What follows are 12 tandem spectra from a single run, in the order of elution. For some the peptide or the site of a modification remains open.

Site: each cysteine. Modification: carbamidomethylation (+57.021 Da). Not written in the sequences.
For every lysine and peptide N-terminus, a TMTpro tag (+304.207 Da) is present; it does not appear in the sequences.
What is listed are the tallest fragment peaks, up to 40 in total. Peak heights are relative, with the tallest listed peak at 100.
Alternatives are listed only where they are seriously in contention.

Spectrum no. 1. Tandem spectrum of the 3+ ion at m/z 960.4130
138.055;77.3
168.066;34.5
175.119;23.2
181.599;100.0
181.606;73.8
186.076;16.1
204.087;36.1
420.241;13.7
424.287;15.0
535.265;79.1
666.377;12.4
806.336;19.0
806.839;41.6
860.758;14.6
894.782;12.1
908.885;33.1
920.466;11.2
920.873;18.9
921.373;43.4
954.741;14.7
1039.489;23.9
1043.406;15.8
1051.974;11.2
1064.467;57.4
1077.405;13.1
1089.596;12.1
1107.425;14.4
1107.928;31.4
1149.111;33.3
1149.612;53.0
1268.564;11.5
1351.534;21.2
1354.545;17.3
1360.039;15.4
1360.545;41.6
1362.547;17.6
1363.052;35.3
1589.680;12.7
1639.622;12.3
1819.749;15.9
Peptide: FVDEEDGGDGQAGPDEGEVDSCLR with a sodium ion in place of a proton (+21.982 Da) (unlocalised)
Probability: 40%
Identified fragments: y1 = 175.119 | a1 = 424.287 | y4 = 535.265 | b3 = 666.377 | y15++ = 806.336 | y18++ = 920.873 | precursor-NH3+++ = 954.741 | b6 = 1039.489 | y9 = 1064.467 | y21++ = 1107.425 | y21++ isotope = 1107.928 | b9 = 1268.564

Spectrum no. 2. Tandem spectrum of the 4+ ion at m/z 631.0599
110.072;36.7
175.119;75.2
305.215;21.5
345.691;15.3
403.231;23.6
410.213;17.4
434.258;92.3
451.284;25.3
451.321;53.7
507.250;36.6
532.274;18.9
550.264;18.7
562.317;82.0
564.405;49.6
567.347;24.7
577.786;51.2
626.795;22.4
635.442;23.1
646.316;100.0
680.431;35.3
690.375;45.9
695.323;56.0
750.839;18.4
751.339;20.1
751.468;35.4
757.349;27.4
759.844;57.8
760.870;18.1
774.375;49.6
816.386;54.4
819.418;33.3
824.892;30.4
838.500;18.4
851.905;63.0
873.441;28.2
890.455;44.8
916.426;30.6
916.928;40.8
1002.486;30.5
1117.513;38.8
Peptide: no reliable match

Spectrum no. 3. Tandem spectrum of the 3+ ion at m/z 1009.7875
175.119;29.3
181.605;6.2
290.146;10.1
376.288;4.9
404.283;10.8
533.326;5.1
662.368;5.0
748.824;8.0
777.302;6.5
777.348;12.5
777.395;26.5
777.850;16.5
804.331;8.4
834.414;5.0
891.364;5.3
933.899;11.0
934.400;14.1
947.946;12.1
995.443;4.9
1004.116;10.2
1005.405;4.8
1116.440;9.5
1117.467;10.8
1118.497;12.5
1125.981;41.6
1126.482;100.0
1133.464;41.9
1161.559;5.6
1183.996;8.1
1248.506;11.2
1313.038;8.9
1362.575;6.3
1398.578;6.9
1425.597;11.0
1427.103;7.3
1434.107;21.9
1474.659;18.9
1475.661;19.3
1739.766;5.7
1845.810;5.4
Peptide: none found

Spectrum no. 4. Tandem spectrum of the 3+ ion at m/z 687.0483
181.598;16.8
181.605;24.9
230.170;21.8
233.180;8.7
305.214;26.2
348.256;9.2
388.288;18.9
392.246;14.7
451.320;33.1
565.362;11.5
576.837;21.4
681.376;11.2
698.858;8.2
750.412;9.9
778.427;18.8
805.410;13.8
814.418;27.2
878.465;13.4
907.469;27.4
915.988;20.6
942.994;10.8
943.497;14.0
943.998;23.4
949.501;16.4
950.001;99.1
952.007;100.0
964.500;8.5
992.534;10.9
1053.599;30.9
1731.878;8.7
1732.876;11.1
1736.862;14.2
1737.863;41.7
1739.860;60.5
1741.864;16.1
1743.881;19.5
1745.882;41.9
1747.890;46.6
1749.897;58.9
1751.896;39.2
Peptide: no peptide assigned

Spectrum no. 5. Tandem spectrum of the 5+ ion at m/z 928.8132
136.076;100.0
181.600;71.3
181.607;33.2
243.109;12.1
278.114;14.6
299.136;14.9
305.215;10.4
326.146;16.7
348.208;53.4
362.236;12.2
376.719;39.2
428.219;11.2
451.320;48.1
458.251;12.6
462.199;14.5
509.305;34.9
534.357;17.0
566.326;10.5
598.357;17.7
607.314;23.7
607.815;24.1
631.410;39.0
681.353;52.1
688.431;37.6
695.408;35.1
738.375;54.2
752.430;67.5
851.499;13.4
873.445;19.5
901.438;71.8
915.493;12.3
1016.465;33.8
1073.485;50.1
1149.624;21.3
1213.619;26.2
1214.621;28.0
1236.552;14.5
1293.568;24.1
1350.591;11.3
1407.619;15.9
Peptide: GFGDGYN[+0.9840]GYGGGPGGNYGSGSYNDFGNYNQQPSNYGPM[+15.9949]K
Probability: 90%
Identified fragments: immonium Y = 136.076 | int NQ = 243.109 | int NY = 278.114 | int PSN = 299.136 | whole tag = 305.215 | int PGGN = 326.146 | y3++ = 348.208 | b1 = 362.236 | y4++ = 376.719 | y1 = 451.320 | y5++ = 458.251 | int PSNY = 462.199 | b2 = 509.305 | y2-CH4SO = 534.357 | b3 = 566.326 | y2 = 598.357 | y8++ = 607.314 | y8++ isotope = 607.815 | y3-CH4SO = 631.410 | b4 = 681.353 | y4-CH4SO = 688.431 | y3 = 695.408 | b5 = 738.375 | y4 = 752.430 | y5-CH4SO = 851.499 | a6 = 873.445 | b6 = 901.438 | y5 = 915.493 | b7 = 1016.465 | b8 = 1073.485 | y8-CH4SO = 1149.624 | y8 = 1213.619 | y8 isotope = 1214.621 | b9 = 1236.552 | b10 = 1293.568 | b11 = 1350.591 | b12 = 1407.619

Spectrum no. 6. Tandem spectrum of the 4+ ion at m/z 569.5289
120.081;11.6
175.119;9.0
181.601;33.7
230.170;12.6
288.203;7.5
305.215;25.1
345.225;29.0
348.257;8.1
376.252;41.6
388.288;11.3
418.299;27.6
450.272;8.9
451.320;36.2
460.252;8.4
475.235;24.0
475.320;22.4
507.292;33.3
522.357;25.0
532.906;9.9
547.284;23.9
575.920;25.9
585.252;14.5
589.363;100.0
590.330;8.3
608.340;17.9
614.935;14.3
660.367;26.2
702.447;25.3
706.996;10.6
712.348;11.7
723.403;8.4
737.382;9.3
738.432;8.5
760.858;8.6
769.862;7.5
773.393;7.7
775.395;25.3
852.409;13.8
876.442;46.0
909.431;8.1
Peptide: AMTEDGFLAVCSEAK with a calcium ion in place of two protons (+37.947 Da) (unlocalised)
Probability: 90%
Identified fragments: immonium F = 120.081 | whole tag = 305.215 | a1 = 348.257 | b1 = 376.252 | y1 = 451.320 | b2 = 507.292 | y2 = 522.357 | b3-H2O = 590.330 | b3 = 608.340 | y10++ = 712.348 | b4 = 737.382 | y11-H2O++ = 760.858 | y11++ = 769.862 | b5 = 852.409 | b6 = 909.431

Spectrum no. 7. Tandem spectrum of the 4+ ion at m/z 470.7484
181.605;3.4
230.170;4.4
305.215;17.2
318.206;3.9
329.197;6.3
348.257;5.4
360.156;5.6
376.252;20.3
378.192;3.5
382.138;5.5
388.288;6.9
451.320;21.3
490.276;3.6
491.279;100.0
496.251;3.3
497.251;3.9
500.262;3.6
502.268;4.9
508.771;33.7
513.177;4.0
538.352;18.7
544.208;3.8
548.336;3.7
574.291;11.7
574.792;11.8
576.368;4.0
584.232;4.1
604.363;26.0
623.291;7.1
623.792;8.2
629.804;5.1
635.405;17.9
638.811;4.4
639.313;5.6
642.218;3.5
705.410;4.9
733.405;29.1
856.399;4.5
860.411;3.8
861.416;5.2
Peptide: no reliable match

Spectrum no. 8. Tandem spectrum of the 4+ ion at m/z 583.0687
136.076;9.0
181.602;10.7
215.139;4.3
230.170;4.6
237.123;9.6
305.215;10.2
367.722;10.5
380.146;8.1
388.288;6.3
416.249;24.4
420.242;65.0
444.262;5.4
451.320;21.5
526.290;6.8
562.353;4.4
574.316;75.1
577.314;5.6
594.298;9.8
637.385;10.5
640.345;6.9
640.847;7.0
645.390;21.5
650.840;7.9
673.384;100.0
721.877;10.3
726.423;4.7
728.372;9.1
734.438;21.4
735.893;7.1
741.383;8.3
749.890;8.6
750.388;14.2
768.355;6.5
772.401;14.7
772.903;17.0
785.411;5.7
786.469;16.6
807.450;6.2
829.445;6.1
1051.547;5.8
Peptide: DPGVITYDLPTPPGEK + a sodium ion in place of a proton (+21.982 Da) (site open)
Probability: 90%
Identified fragments: immonium Y = 136.076 | int IT = 215.139 | whole tag = 305.215 | y4++ = 367.722 | y5++ = 416.249 | b1 = 420.242 | y1 = 451.320 | y2-H2O = 562.353 | b3 = 574.316 | y3 = 637.385 | y9++ = 640.345 | y9++ isotope = 640.847 | a4 = 645.390 | b4 = 673.384 | y10++ = 721.877 | y4 = 734.438 | y11++ = 772.401 | y11++ isotope = 772.903 | b5 = 786.469

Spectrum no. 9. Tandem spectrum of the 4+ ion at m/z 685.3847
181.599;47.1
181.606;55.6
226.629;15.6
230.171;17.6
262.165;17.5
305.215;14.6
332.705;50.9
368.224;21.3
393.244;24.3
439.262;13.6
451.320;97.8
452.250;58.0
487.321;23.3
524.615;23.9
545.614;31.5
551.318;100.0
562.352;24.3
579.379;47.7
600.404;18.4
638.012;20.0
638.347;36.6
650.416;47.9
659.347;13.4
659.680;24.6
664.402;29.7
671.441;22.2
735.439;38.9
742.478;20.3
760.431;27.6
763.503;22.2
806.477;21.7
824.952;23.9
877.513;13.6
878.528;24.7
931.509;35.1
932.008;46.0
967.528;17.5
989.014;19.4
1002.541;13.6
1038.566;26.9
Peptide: M[+15.9949]VLAAAGGVEHQQLLDLAQK + a sodium ion in place of a proton (+21.982 Da) (site open)
Probability: 90%
Identified fragments: whole tag = 305.215 | y1 = 451.320 | b1 = 452.250 | b2-CH4SO = 487.321 | b2 = 551.318 | y2-NH3 = 562.352 | y2 = 579.379 | b3-CH4SO = 600.404 | y3 = 650.416 | b3 = 664.402 | b4-CH4SO = 671.441 | b4 = 735.439 | b5-CH4SO = 742.478 | y10++ = 760.431 | y4 = 763.503 | b5 = 806.477 | y11++ = 824.952 | b6 = 877.513 | y14++ = 931.509 | y14++ isotope = 932.008 | y16++ = 1002.541

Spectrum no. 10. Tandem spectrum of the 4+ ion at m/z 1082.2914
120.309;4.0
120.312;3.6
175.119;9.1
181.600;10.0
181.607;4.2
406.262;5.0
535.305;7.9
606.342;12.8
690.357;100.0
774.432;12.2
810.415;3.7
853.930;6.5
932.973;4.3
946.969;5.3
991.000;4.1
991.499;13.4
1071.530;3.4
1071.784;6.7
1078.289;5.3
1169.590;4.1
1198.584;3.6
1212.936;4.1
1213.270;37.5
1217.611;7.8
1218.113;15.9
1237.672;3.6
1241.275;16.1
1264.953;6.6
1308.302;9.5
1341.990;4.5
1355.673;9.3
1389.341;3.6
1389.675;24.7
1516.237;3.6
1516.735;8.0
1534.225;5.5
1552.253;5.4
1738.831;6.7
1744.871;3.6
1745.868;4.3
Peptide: TEAPAPASTIPQESWPGPTTPSPTSRPPWAVDPAFAER with a sodium ion in place of a proton (+21.982 Da); the site is not settled
Probability: 40%
Identified fragments: y1 = 175.119 | b1 = 406.262 | b2 = 535.305 | b3 = 606.342 | y6 = 690.357 | b5 = 774.432 | y18++ = 991.000 | y23++ = 1217.611 | y23++ isotope = 1218.113 | y12 = 1355.673

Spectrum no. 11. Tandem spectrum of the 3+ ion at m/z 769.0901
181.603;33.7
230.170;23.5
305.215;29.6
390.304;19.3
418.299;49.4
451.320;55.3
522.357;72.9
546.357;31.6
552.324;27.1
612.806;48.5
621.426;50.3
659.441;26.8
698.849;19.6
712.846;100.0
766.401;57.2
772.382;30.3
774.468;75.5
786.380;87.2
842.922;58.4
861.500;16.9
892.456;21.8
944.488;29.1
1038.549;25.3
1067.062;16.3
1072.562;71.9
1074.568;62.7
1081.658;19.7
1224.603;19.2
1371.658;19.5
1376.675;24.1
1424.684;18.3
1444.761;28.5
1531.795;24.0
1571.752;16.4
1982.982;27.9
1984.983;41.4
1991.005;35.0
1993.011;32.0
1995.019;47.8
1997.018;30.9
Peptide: LQLDSPEDAEFIVAK plus a sodium ion in place of a proton (+21.982 Da), site not determined
Probability: 90%
Identified fragments: whole tag = 305.215 | a1 = 390.304 | b1 = 418.299 | y1 = 451.320 | y2 = 522.357 | b2 = 546.357 | y3 = 621.426 | b3 = 659.441 | y11++ = 766.401 | b4 = 774.468 | b5 = 861.500 | y14++ = 944.488 | y7 = 1081.658 | b8 = 1224.603 | b10 = 1424.684 | y10 = 1444.761 | y11 = 1531.795 | b11 = 1571.752

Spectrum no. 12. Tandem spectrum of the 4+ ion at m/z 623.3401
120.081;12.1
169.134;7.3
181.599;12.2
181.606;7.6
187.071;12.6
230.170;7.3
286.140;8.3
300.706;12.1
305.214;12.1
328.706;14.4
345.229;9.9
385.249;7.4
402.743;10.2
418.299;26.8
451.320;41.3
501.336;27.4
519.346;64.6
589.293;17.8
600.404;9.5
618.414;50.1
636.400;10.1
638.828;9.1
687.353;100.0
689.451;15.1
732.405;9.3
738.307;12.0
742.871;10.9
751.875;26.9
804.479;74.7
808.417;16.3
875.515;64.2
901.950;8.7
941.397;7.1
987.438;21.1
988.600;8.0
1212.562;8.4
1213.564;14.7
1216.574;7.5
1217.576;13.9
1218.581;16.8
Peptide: LTVADALEPVQFEDGQK with a sodium ion in place of a proton (+21.982 Da) (unlocalised)
Probability: 90%
Identified fragments: immonium F = 120.081 | int AD = 187.071 | int VAD = 286.140 | whole tag = 305.214 | b1 = 418.299 | y1 = 451.320 | b2-H2O = 501.336 | b2 = 519.346 | y7++ = 589.293 | b3-H2O = 600.404 | b3 = 618.414 | y3 = 636.400 | y8++ = 638.828 | y9++ = 687.353 | b4 = 689.451 | int PVQFE[+21.9819]D = 738.307 | y10-H2O++ = 742.871 | y10++ = 751.875 | b5 = 804.479 | y11++ = 808.417 | b6 = 875.515 | b7 = 988.600

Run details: The sample material stems from Mus musculus. The study develops a luminescence-based high-throughput assay for GLUT4 translocation and identifies a small-molecule insulin sensitizer that acts through Unc119 proteins, independently of PPAR. Proteomics samples were TMTpro 16-plex labelled, pooled and fractionated, so each run holds a mix of conditions. Reduction, alkylation, SP3 cleanup, trypsin/Lys-C digestion, TMTpro-16plex labelling, pooling, basic pH reverse-phase fractionation (24 fractions, 12 analysed), stage-tip desalting, LC-MS/MS on Orbitrap Eclipse. Conditions of this sample: multiplex: pooled TMTpro-16plex channels of mixed experimental conditions. The digesting enzyme was trypsin. Spectra were recorded on Orbitrap Eclipse using HCD fragmentation.